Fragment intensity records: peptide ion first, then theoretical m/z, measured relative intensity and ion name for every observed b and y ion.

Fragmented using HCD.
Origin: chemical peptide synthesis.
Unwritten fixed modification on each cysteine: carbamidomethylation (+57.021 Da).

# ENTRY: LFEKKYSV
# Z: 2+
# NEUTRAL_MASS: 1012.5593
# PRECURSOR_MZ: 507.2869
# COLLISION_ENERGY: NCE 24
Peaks
118.086[4] y1;
205.118[23] y2;
261.160[50] b2;
377.211[9] y6++;
390.202[6] b3;
448.747[22] b7++;
450.745[73] y7++;
496.277[10] y4;
624.372[29] y5;
646.392[10] b5;
753.414[100] y6;
809.456[15] b6;
900.483[22] y7

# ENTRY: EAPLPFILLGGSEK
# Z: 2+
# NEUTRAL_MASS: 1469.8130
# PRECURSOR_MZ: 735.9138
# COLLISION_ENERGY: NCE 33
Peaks
147.113[1] y1;
201.087[11] b2;
298.140[14] b3;
363.187[1] y3;
411.224[3] b4;
420.209[3] y4;
477.230[17] y5;
530.805[41] y10++;
587.348[3] y11++;
590.314[16] y6;
635.874[3] y12++;
703.398[23] y7;
816.483[19] y8;
963.551[11] y9;
1060.604[100] y10;
1173.688[5] y11;
1270.741[8] y12

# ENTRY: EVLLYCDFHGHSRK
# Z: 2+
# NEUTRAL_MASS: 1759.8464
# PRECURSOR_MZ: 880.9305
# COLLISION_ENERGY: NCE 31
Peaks
229.118[76] b2;
303.214[9] y2;
342.202[88] b3;
390.246[18] y3;
455.286[21] b4;
527.305[18] y4;
572.259[15] y9++;
584.326[53] y5;
653.791[44] y10++;
710.333[50] y11++;
721.385[29] y6;
766.875[65] y12++;
807.878[18] b13++;
816.409[15] y13++;
868.454[53] y7;
893.407[9] b7;
983.481[26] y8;
1143.511[76] y9;
1234.556[6] b10;
1306.575[100] y10;
1371.615[6] b11;
1419.659[32] y11;
1532.743[12] y12

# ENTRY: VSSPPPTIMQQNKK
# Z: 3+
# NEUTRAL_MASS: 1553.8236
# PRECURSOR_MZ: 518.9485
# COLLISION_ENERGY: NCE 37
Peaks
147.113[20] y1;
187.108[16] b2;
275.208[5] y2;
388.708[2] y6++;
389.251[5] y3;
445.250[2] y7++;
495.774[4] y8++;
517.309[7] y4;
544.300[39] y9++;
592.826[100] y10++;
641.353[33] y11++;
645.368[10] y5;
776.408[19] y6;
889.492[10] y7;
990.540[10] y8;
1087.593[32] y9;
1184.646[31] y10

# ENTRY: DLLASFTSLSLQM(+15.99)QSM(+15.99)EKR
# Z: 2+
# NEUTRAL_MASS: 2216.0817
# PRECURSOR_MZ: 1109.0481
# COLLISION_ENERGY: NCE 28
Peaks
175.119[61] y1;
229.118[65] b2;
303.214[42] y2;
342.202[100] b3;
413.239[59] b4;
432.257[24] y3;
500.271[44] b5;
635.300[10] y10++;
647.340[23] b6;
666.324[33] y5;
735.358[20] y12++;
748.388[29] b7;
785.882[29] y13++;
794.383[27] y6;
835.420[19] b8;
859.416[43] y14++;
902.932[70] y15++;
938.451[70] y16++;
941.418[51] y7;
948.504[15] b9;
994.993[48] y17++;
1035.536[14] b10;
1051.535[41] y18++;
1069.476[57] y8;
1182.561[39] y9;
1269.593[86] y10;
1382.677[24] y11;
1469.709[20] y12;
1570.756[10] y13

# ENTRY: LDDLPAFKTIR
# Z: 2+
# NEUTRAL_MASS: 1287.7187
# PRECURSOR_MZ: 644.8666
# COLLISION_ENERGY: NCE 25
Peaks
175.119[4] y1;
229.118[5] b2;
344.145[56] b3;
389.251[4] y3;
416.756[36] y7++;
457.229[10] b4;
473.298[24] y8++;
517.346[4] y4;
530.811[25] y9++;
554.282[2] b5;
588.325[12] y10++;
664.414[5] y5;
735.451[8] y6;
832.504[100] y7;
945.588[2] y8;
1060.615[6] y9;
1114.614[2] b10;
1175.642[2] y10

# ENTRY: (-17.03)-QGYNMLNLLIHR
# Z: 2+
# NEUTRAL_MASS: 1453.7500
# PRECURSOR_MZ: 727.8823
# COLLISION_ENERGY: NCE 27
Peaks
175.119[33] y1;
312.178[64] y2;
425.262[49] y3;
446.167[56] b4;
538.346[30] y4;
562.324[10] y9++;
577.208[100] b5;
651.430[29] y5;
690.292[12] b6;
765.473[69] y6;
804.334[9] b7;
878.557[65] y7;
917.419[50] b8;
1009.598[12] y8;
1030.503[13] b9

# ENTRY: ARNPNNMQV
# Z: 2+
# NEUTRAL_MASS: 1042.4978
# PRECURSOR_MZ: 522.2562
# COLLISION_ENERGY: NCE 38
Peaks
118.086[9] y1;
246.145[7] y2;
277.146[4] b5++;
334.167[14] b6++;
342.188[25] b3;
399.687[6] b7++;
439.241[1] b4;
553.284[35] b5;
605.271[3] y5;
667.327[100] b6;
798.368[26] b7;
926.426[8] b8

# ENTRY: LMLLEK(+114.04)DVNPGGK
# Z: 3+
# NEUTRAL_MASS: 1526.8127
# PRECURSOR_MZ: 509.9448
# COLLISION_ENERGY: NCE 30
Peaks
131.081[2] y3++;
147.113[5] y1;
179.608[2] y4++;
204.134[9] y2;
245.132[59] b2;
261.156[13] y3;
358.216[100] b3;
464.746[19] y8++;
471.300[2] b4;
472.251[34] y5;
528.792[7] b8++;
529.267[25] y9++;
571.320[18] y6;
585.809[53] y10++;
634.339[2] b10++;
642.351[47] y11++;
686.347[37] y7;
707.872[15] y12++;
928.485[16] y8;
957.507[1] b7;
1056.576[1] b8;
1057.527[18] y9;
1170.619[5] b9

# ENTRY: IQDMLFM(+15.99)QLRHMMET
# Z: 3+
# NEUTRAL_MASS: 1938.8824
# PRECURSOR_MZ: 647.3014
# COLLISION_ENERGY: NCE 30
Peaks
120.066[16] y1;
242.150[58] b2;
249.108[6] y2;
357.177[23] b3;
380.149[7] y3;
488.217[8] b4;
511.189[5] y4;
596.767[9] y9++;
646.828[3] b10++;
648.248[13] y5;
670.301[30] y10++;
715.358[11] b11++;
726.843[25] y11++;
792.364[23] y12++;
804.349[20] y6;
849.877[100] y13++;
913.906[31] y14++;
917.433[10] y7;
1045.492[12] y8;
1192.527[11] y9;
1339.596[8] y10

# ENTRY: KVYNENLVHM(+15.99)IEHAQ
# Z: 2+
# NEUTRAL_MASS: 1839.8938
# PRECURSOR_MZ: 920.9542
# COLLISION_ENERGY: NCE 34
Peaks
147.076[29] y1;
218.114[31] y2;
228.171[16] b2;
355.172[100] y3;
391.234[25] b3;
441.200[4] y7++;
484.215[31] y4;
505.277[5] b4;
549.291[18] b9++;
597.299[29] y5;
622.808[19] b10++;
668.819[6] y11++;
679.350[14] b11++;
725.841[4] y12++;
743.872[8] b12++;
744.334[23] y6;
748.362[13] b6;
807.372[12] y13++;
812.401[17] b13++;
847.920[9] b14++;
861.446[22] b7;
881.393[34] y7;
960.515[27] b8;
980.462[14] y8;
1097.574[19] b9;
1207.589[8] y10;
1336.631[4] y11

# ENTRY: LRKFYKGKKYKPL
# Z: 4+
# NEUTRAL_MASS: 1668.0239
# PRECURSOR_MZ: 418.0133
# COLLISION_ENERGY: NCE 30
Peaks
132.102[17] y1;
229.155[82] y2;
273.182[15] b4++;
324.708[13] y5++;
341.215[43] b8+++;
357.250[8] y3;
375.566[6] y9+++;
383.913[60] b9+++;
398.287[22] b3;
417.266[10] y7++;
418.761[100] b6++;
438.268[11] b10+++;
447.271[7] b7++;
480.966[61] b11+++;
481.313[54] y8++;
511.319[23] b8++;
513.317[25] b12+++;
519.321[59] y12+++;
520.313[36] y4;
562.845[18] y9++;
656.898[14] b10++;
708.419[8] b5;
720.946[30] b11++

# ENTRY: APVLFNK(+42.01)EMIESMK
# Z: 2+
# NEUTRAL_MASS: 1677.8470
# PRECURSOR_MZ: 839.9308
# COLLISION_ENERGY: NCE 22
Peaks
147.113[12] y1;
169.097[22] b2;
268.166[52] b3;
278.153[5] y2;
365.185[32] y3;
381.250[56] b4;
494.228[35] y4;
528.318[28] b5;
593.320[4] b10++;
607.312[14] y5;
642.361[10] b6;
649.810[4] y10++;
706.352[34] y11++;
738.352[16] y6;
755.886[27] y12++;
804.412[56] y13++;
812.466[14] b7;
867.395[34] y7;
941.509[10] b8;
1037.501[25] y8;
1072.550[10] b9;
1151.543[65] y9;
1185.634[24] b10;
1298.612[100] y10;
1314.676[19] b11;
1411.696[72] y11;
1510.764[14] y12

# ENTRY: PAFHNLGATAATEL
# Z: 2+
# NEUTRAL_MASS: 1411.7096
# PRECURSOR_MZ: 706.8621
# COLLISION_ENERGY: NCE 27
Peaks
132.102[11] y1;
169.097[9] b2;
261.145[35] y2;
316.166[5] b3;
362.192[44] y3;
404.709[13] b8++;
433.229[15] y4;
453.224[15] b4;
455.233[62] b9++;
490.751[100] b10++;
504.266[9] y5;
526.270[85] b11++;
567.267[18] b5;
576.793[55] b12++;
605.314[9] y6;
641.315[31] b13++;
676.351[2] y7;
680.352[36] b6;
733.373[2] y8;
737.373[13] b7;
808.410[47] b8;
909.458[33] b9;
980.495[45] b10;
1051.532[84] b11;
1152.580[33] b12;
1281.622[7] b13